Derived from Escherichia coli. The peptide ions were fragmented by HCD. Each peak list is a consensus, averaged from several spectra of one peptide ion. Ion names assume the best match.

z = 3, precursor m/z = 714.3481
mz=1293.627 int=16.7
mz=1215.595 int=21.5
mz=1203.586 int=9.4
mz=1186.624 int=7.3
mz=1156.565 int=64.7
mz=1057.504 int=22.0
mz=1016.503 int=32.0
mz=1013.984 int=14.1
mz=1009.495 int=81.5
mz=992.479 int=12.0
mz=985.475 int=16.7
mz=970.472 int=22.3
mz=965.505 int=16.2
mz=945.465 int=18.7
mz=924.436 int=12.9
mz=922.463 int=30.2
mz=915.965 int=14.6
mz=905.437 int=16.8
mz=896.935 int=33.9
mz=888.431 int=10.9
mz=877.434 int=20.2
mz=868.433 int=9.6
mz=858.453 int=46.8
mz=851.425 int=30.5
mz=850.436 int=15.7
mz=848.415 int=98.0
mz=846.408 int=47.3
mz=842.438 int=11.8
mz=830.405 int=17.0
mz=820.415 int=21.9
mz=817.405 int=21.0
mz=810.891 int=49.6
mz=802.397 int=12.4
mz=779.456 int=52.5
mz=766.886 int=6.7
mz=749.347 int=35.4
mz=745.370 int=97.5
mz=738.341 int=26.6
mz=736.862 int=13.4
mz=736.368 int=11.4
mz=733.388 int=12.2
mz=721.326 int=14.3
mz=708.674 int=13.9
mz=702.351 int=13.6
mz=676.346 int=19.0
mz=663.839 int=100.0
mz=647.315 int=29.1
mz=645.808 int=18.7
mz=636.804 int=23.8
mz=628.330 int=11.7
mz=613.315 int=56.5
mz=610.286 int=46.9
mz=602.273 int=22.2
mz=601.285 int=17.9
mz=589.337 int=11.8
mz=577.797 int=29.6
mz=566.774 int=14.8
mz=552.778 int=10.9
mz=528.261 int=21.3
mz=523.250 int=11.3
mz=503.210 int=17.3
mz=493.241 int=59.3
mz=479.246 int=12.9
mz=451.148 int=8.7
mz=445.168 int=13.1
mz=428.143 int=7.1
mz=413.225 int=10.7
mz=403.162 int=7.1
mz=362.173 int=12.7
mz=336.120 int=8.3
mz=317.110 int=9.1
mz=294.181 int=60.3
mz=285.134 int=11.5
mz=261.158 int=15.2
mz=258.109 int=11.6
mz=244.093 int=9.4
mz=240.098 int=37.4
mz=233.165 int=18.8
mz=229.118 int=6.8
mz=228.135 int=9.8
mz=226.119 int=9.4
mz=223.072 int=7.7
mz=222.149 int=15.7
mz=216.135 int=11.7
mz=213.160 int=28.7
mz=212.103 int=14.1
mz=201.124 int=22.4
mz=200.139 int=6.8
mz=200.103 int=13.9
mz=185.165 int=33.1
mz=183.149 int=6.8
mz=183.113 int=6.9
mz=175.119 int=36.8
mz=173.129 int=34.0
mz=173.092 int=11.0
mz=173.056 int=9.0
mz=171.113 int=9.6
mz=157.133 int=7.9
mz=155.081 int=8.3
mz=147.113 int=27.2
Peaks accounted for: 147.113 -> y1 +K, 294.181 -> y2 +F, 523.250 -> y4 +ND, 610.286 -> y5 +S, 738.341 -> y6 +Q, 851.425 -> y7 +I, 922.463 -> y8 +A, 1009.495 -> y9 +S, 1156.565 -> y10 +F, 1293.627 -> y11 +H, 647.315 -> y11++, 877.434 -> y15++, 173.056 -> b2 +DG, 503.210 -> b5 +SKD, 602.273 -> b6 +V, 749.347 -> b7 +F, 848.415 -> b8 +V, 985.475 -> b9 +H, 493.241 -> b9++, 566.774 -> b10++ +F, 645.808 -> b12++ +SA, 702.351 -> b13++ +I, 924.436 -> b17++, 905.437 -> y8-NH3, 868.433 -> y15-H2O++, 830.405 -> b8-H2O, 601.285 -> b11-H2O++, 636.804 -> b12-H2O++, 820.415 -> a8, 708.674 -> precursor-NH3+++, 216.135 -> internal-SK, 285.134 -> internal-HF, 317.110 -> internal-SND, 362.173 -> internal-DVF, 445.168 -> internal-QSND
Likeliest peptide: DGSKDVFVHFSAIQSNDFK
Conf.: 99%
Could also be: -
Modifications: none
Monoisotopic mass: 2140.0225 Da
Intensity explained: 41%
Bond coverage: 15 of 18
Protein match: Cold shock-like protein CspI (cspI, P0A986)
Order taken from the database: D1-G2, S3-K4, N16-D17